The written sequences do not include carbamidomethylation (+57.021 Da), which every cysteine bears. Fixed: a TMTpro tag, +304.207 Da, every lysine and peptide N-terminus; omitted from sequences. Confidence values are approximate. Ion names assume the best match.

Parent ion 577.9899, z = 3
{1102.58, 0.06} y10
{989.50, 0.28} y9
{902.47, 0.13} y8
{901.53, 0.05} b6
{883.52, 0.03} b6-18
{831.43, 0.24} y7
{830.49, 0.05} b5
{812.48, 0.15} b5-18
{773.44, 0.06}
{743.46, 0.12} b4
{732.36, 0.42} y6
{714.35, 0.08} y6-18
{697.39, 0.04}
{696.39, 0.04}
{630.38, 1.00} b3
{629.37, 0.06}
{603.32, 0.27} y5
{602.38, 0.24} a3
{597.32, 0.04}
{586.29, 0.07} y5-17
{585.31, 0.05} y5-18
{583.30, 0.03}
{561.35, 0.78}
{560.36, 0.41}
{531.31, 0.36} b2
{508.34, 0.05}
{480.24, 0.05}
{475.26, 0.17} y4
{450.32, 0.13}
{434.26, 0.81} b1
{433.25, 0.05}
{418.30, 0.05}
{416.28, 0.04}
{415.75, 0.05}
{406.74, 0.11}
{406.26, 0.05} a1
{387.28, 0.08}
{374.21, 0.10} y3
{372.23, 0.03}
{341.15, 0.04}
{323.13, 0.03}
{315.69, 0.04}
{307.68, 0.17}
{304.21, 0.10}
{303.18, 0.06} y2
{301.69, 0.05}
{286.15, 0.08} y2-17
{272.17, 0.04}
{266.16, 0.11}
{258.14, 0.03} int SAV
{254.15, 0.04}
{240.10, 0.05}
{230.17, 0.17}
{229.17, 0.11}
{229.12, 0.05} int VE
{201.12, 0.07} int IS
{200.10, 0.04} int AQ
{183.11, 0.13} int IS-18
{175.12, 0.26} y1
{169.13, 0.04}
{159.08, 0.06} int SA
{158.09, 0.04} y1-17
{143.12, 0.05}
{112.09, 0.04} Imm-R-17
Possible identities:
#1 EPVISAVEQTAQR - very high, 99%
Calculated mass: 1730.9488 Da
Precursor mass error: -0.5 ppm
Intensity explained: 64%
Bonds covered: 12 of 12
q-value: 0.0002
Protein match: Titin (TTN, Q8WZ42)
Protein positions: 440-452
Species: Homo sapiens
Precursor neutral mass: 1730.948 Da

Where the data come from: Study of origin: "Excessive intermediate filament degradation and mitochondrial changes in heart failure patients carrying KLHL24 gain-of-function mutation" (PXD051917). Sampled organism(s): Homo sapiens. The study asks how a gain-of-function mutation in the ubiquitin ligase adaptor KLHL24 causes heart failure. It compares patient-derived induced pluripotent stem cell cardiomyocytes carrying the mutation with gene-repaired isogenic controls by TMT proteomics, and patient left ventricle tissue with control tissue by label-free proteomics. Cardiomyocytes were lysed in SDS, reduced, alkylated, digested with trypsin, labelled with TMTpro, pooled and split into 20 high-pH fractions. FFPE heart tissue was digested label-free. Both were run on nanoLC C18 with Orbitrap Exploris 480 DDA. Digested with trypsin. Instrument: Orbitrap Exploris 480, HCD.